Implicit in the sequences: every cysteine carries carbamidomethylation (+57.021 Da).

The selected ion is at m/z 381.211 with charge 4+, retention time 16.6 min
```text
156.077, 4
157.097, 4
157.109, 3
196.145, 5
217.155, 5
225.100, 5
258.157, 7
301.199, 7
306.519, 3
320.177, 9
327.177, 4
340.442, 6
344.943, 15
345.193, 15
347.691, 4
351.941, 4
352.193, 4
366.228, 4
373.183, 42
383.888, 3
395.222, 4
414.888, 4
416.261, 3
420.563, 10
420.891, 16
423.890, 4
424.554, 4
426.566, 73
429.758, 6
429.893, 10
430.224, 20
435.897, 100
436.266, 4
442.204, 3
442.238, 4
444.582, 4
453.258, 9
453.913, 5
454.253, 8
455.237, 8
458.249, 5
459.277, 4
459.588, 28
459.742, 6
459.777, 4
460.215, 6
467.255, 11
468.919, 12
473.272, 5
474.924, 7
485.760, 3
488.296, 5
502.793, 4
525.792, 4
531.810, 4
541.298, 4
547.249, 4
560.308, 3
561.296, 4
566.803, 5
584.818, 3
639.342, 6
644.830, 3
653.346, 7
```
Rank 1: RTDSSHRLKSHVV
P(correct): 0.99
Mods: none; Formula: C63H108N24O20; Calculated mass: 1520.8172 Da; Bonds covered: 8 of 12; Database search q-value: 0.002; Precursor neutral mass: 1520.815 Da; Peptide ends: one end was not made by the enzyme; Residues whose order the peaks leave open: R1-T2, H6-K9
Annotated peaks:
```text
156.077, 4 [unknown]
157.097, 4 [unknown]
157.109, 3 [unknown]
196.145, 5 [unknown]
217.155, 5 [y2]
225.100, 5 [unknown]
258.157, 7 [b2]
301.199, 7 [unknown]
306.519, 3 [unknown]
320.177, 9 [unknown]
327.177, 4 [unknown]
340.442, 6 [unknown]
344.943, 15 [unknown]
345.193, 15 [a3]
347.691, 4 [unknown]
351.941, 4 [unknown]
352.193, 4 [unknown]
366.228, 4 [unknown]
373.183, 42 [b3]
383.888, 3 [y10+++]
395.222, 4 [unknown]
414.888, 4 [unknown]
416.261, 3 [unknown]
420.563, 10 [unknown]
420.891, 16 [unknown]
423.890, 4 [unknown]
424.554, 4 [unknown]
426.566, 73 [unknown]
429.758, 6 [unknown]
429.893, 10 [unknown]
430.224, 20 [unknown]
435.897, 100 [b11+++]
436.266, 4 [unknown]
442.204, 3 [b4-H2O]
442.238, 4 [unknown]
444.582, 4 [unknown]
453.258, 9 [unknown]
453.913, 5 [unknown]
454.253, 8 [unknown]
455.237, 8 [unknown]
458.249, 5 [unknown]
459.277, 4 [unknown]
459.588, 28 [unknown]
459.742, 6 [unknown]
459.777, 4 [unknown]
460.215, 6 [b4]
467.255, 11 [unknown]
468.919, 12 [b12+++]
473.272, 5 [unknown]
474.924, 7 [unknown]
485.760, 3 [unknown]
488.296, 5 [y8++]
502.793, 4 [unknown]
525.792, 4 [unknown]
531.810, 4 [y9++]
541.298, 4 [b9++]
547.249, 4 [b5]
560.308, 3 [unknown]
561.296, 4 [unknown]
566.803, 5 [unknown]
584.818, 3 [b10++]
639.342, 6 [unknown]
644.830, 3 [b11-NH3++]
653.346, 7 [b11++]
```

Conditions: The sample was digested using Asp-N. Setup: Orbitrap Exploris 480, HCD.